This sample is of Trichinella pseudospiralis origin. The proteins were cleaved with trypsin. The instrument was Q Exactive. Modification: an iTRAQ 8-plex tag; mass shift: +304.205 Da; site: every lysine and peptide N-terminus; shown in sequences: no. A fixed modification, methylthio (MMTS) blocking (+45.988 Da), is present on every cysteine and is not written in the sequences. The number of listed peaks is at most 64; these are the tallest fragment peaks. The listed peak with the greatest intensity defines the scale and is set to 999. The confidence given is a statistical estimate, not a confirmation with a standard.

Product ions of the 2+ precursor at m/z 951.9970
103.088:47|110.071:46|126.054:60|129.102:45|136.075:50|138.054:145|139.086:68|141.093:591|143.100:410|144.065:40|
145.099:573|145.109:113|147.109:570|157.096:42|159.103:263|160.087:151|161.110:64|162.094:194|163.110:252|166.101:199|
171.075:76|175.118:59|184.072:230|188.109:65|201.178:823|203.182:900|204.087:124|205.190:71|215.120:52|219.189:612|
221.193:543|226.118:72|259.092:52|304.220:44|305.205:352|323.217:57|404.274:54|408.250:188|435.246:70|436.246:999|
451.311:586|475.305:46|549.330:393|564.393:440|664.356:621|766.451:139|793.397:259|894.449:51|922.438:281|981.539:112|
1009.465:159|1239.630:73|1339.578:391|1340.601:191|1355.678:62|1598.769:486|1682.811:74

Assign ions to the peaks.
408.250 is a1, 436.246 is b1, 451.311 is y1, 549.330 is b2, 564.393 is y2, 664.356 is b3, 766.451 is y4, 793.397 is b4, 922.438 is b5, 981.539 is y6, 1009.465 is b6, 1239.630 is y8, 1339.578 is b9

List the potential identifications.
1) MLDEESQSDLK - 99%

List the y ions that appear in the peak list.
y1, y2, y4, y6 and y8.

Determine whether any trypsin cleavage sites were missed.
None present.